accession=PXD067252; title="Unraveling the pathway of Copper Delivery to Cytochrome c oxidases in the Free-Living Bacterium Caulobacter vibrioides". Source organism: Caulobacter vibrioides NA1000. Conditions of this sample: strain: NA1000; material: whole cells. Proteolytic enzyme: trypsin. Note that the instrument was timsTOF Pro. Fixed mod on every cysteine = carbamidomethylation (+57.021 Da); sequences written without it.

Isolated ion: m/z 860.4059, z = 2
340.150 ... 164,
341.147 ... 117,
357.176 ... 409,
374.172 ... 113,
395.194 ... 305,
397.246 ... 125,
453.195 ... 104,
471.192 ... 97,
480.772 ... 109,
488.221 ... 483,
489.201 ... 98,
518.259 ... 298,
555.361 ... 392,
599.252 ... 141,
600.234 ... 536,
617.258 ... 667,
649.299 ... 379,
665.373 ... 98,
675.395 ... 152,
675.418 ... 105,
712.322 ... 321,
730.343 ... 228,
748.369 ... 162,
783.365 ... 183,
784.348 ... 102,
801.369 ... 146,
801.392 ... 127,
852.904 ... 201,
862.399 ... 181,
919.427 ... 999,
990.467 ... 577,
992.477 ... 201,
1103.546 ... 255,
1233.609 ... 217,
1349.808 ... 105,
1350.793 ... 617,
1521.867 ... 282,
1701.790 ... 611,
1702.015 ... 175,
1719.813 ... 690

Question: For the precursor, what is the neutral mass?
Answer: It is 1718.797 Da, since (m/z − 1.00728) × 2 gives that value.

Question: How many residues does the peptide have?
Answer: 16 amino acid residues.

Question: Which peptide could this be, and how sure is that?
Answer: QDLMELAGNVMENAGK (99%)

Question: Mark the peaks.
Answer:
340.150: b3-NH3
357.176: b3
374.172: LME internal
471.192: b4-NH3
488.221: b4
489.201: DLME internal
518.259: y5
599.252: b5-H2O
600.234: b5-NH3
617.258: b5
649.299: y6
712.322: b6-H2O
730.343: b6
748.369: y7
783.365: b7-H2O
784.348: b7-NH3
801.392: b7
862.399: y8
919.427: y9
990.467: y10
1103.546: y11
1719.813: p

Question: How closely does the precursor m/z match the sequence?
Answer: The deviation from the calculated m/z of 860.4057 is +0.3 ppm.

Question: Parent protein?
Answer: histidine kinase (CCNA_02853, A0A0H3CAV5), residues 360 to 375.

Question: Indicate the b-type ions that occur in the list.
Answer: b3, b4, b5, b6 and b7.

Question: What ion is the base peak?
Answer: At m/z 919.427 the ion is y9, which denotes the last 9 residues (GNVMENAGK), charge 1+.